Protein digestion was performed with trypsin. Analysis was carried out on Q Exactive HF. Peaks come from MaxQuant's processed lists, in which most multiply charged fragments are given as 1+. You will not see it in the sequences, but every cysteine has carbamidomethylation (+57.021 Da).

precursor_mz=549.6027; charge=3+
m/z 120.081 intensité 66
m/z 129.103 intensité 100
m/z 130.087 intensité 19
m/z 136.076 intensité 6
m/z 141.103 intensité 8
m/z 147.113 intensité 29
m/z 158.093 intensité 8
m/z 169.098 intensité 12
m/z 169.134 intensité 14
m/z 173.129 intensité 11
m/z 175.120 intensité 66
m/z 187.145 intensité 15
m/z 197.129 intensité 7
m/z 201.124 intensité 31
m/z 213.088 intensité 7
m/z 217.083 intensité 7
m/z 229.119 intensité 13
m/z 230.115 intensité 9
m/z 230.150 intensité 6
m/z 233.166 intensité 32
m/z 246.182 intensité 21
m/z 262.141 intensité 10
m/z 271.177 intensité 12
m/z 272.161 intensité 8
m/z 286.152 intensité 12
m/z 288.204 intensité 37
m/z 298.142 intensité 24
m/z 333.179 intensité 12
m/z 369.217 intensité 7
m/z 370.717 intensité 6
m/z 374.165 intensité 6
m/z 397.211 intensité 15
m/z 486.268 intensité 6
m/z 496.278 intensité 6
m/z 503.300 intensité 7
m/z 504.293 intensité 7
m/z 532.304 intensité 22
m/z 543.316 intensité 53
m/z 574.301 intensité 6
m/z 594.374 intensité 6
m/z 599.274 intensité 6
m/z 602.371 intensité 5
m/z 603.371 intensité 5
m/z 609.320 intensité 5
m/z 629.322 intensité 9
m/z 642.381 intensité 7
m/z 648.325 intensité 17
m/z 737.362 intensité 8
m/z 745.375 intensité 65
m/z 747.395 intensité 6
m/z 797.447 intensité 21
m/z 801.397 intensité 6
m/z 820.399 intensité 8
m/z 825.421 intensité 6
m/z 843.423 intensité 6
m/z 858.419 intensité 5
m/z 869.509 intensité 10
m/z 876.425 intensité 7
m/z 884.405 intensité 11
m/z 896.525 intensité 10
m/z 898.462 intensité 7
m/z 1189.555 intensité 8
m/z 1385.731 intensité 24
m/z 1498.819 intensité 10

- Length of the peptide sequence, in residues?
  It has 15 residues.

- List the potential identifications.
  VETKPDMTPVSEADK
Confidence: very strong, 99%

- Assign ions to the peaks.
  129.103 [y1-H2O], 130.087 [y1-NH3], 147.113 [y1], 201.124 [a2], 229.119 [b2], 262.141 [y2], 333.179 [y3], 599.274 [internal PVSEAD], 648.325 [y6], 745.375 [y7], 1189.555 [y11]

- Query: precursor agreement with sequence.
  The error is -0.4 ppm relative to the theoretical m/z of 549.6029.